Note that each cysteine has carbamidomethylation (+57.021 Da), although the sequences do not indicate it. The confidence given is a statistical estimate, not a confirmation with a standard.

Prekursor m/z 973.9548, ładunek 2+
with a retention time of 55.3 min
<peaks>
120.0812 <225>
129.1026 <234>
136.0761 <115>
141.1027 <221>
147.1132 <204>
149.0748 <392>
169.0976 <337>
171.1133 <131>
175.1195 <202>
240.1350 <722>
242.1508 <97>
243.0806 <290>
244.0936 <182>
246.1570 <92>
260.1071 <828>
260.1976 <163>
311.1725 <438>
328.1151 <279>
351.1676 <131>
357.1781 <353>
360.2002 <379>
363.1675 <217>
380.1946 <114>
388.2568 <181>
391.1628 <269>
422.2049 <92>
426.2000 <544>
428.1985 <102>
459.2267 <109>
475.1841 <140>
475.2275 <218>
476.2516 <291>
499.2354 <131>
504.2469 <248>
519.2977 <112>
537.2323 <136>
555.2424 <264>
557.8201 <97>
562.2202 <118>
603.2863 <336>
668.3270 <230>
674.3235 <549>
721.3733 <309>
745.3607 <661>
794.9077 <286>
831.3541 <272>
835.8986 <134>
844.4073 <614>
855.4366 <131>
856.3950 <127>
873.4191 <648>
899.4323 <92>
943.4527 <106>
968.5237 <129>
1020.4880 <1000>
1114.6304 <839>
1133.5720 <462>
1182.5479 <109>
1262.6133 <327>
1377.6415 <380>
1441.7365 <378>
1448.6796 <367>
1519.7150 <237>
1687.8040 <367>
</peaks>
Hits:
1. MQPAAADELFQAAQDNAR (0.99)
Modified residues: none
Chemical formula: C81H127N25O29S
Precursor mass error: -0.1 ppm
Bond coverage: 15 of 17
Measured neutral mass: 1945.895 Da
Residues whose order the peaks leave open: M1-Q2, P3-A4
Peak identities: 1020.4880 y9, 260.1071 b2, 240.1350 internal-PAA, 745.3607 y7, 873.4191 y8, 844.4073 y16²⁺, 674.3235 y6, 426.2000 internal-PAAAD, 1133.5720 y10, 311.1725 internal-PAAA, 1377.6415 y12, 360.2002 y3, 1448.6796 y13, 1687.8040 y16, 169.0976 internal-PA, 603.2863 y5, 1262.6133 y11, 243.0806 b2-NH3, 555.2424 internal-PAAADE, 1519.7150 y14, 120.0812 F immonium, 141.1027 internal-PA-CO, 475.2275 y4, 175.1195 y1, 244.0936 internal-QD, 835.8986 y16-NH3²⁺, 499.2354 b5, 856.3950 y8-NH3, 428.1985 b4, 899.4323 y17-H2O²⁺, 246.1570 y2
Likely interfering peptide: IGADFPDDPKEQLMGAIK, charge 2, m/z 972.99; its peaks: 147.1132 y1, 171.1133 b2, 242.1508 b3, 260.1976 y2, 357.1781 b4, 388.2568 y4, 504.2469 b5, 519.2977 y5, 831.3541 b8, 1114.6304 y10, 1441.7365 y13

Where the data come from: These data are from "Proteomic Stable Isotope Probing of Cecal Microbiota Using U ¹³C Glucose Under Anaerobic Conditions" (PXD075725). Proteins extracted from anaerobic cultures, FASP trypsin digestion (30 kDa filters), desalted; 1 µg peptides on XSelect CSH C18 nanoLC, 90 min gradient, Orbitrap Fusion DDA, HCD MS2 at 30,000 resolution, 5 m/z isolation window. Digestion protease: trypsin. Run on Orbitrap Fusion Lumos, fragmented with HCD.